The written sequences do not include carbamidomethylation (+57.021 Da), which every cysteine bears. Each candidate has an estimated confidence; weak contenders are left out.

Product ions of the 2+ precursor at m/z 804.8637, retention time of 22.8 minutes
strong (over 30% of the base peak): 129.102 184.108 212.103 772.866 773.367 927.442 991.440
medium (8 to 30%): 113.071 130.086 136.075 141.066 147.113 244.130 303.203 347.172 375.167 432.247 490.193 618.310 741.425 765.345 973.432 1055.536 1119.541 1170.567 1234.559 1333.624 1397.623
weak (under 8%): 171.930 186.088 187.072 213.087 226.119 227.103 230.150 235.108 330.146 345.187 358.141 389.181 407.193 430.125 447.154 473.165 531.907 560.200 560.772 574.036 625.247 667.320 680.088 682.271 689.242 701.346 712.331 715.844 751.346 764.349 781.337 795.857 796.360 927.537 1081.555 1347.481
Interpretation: [+26.0157]-NAYDKPEM[+15.9949]GEEGVK (confidence 0.80); other (confidence 0.20)
Precursor neutral mass: 1607.713 Da
Ions assigned:
- y1, 147.113
- y3, 303.203
- y4, 432.247
- y6, 618.310
- y7, 765.345
- y9, 991.440
- y10, 1119.541
- y11, 1234.559
- y12, 1397.623
- b1, 141.066
- b2, 212.103
- b3, 375.167
- b4, 490.193
- b12²⁺, 682.271
- y1-H2O, 129.102
- y1-NH3, 130.086
- y7-CH4SO, 701.346
- y9-CH4SO, 927.442
- y9-H2O, 973.432
- y10-CH4SO, 1055.536
- y11-CH4SO, 1170.567
- y12-CH4SO, 1333.624
- b3-NH3, 358.141
- b4-NH3, 473.165
- a1, 113.071
- a2, 184.108
- a3, 347.172
- precursor-CH4SO²⁺, 772.866
- precursor-H2O²⁺, 795.857
- precursor-NH3²⁺, 796.360
- GE internal, 187.072
- PE internal, 227.103
- AY internal, 235.108
- DK internal, 244.130
- YDK internal, 407.193
- PEM[+15.9949]GE internal, 560.200
- PEM[+15.9949]GEE internal, 689.242
- immonium Y, 136.075
- precursor-CH4SO²⁺+i, 773.367

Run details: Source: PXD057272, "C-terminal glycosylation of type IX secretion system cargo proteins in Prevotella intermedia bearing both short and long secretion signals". This sample is of Prevotella intermedia ATCC 25611 = DSM 20706 origin. The study characterises C-terminal glycosylation and signal cleavage of type IX secretion system cargo proteins in Prevotella intermedia, which carry short or long C-terminal signal domains. Membrane and outer membrane vesicle fractions were partially deglycosylated, separated by SDS-PAGE into gel segments and analysed by LC-MS/MS; culture fluid proteins below 10 kDa were analysed to locate cleavage sites. Digested with trypsin. Spectra were acquired on Orbitrap Fusion Lumos.